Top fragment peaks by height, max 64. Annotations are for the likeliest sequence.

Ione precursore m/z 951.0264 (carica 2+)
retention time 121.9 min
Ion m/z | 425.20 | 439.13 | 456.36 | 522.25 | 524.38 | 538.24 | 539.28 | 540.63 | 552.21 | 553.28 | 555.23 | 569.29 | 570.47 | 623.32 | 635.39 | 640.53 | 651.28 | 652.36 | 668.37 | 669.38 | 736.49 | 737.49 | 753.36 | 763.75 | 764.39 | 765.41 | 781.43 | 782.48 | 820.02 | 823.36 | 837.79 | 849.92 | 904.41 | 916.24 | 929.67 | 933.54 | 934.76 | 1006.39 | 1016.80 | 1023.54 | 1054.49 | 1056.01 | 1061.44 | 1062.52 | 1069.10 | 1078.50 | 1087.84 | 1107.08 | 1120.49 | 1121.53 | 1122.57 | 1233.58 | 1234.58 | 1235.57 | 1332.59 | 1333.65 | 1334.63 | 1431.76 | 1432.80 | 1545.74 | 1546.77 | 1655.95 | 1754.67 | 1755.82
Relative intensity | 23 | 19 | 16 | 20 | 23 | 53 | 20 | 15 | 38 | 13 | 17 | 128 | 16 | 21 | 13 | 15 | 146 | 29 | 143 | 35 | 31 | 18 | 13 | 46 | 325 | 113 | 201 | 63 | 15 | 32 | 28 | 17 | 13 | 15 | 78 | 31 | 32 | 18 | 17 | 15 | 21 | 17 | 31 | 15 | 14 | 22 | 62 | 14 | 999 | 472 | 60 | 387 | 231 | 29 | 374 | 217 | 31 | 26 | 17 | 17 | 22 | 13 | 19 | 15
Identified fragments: 552.21 [b5-NH3] | 553.28 [b5-NH3 iso1] | 569.29 [b5] | 570.47 [b5 iso1] | 651.28 [b6-NH3] | 652.36 [b6-NH3 iso1] | 668.37 [b6] | 669.38 [b6 iso1] | 764.39 [b7-NH3] | 765.41 [b7-NH3 iso1] | 781.43 [b7] | 782.48 [b7 iso1] | 823.36 [y7] | 837.79 [y15++] | 1061.44 [b10-NH3] | 1062.52 [b10-NH3 iso1] | 1078.50 [b10] | 1120.49 [y10] | 1121.53 [y10 iso1] | 1233.58 [y11] | 1234.58 [y11 iso1] | 1332.59 [y12] | 1333.65 [y12 iso1] | 1431.76 [y13] | 1432.80 [y13 iso1]
Ranked matches:
#1 ILENVVLPAEFADMLVK	near certain, 99%
Molecular formula: C88H145N19O25S
Protein match: Alpha-1,4 glucan phosphorylase (KIW84_011729, A0A9D5BFS4)
Location: 502-518
Taxon: Pisum sativum

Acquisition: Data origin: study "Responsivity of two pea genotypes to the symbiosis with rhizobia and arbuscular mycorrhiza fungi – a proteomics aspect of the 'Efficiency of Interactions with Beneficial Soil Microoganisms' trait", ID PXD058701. The sample derives from Lathyrus oleraceus. Conditions of this sample: strain: k-3358 (low responsive); material: root; treatment: non-inoculated control; time: 4 weeks growth; medium: non-sterile soil. Digestion of the proteins employed trypsin. Spectra were recorded on LTQ Orbitrap using CID fragmentation. Fragment masses are of low resolution, good to about 0.5 m/z.